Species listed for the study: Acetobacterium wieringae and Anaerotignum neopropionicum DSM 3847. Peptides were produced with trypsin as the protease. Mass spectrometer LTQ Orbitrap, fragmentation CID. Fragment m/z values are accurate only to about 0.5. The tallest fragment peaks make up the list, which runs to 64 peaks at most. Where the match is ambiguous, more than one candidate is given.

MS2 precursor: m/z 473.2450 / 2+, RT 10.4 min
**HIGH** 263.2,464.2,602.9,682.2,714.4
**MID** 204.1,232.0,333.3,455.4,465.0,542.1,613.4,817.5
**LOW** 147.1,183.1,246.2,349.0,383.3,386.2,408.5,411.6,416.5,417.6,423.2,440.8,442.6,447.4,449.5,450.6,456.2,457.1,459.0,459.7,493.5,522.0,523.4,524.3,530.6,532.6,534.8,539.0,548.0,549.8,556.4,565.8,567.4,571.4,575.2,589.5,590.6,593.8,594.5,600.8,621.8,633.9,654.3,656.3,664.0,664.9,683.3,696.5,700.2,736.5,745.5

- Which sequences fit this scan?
  C(cam)ATGGPGVVK (99%)

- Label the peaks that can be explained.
  204.1 [a2], 232.0 [b2], 246.2 [y2], 333.3 [b3], 447.4 [b5], 464.2 [parent-H2O(2+)], 556.4 [y6], 613.4 [y7], 682.2 [b8-H2O], 683.3 [b8-H2O 13C], 700.2 [b8], 714.4 [y8]

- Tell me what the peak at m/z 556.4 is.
  It is y6 at m/z 556.4: the last 6 residues (GPGVVK), charge 1+.

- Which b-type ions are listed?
  b2, b3, b5 and b8.

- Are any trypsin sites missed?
  No missed cleavages.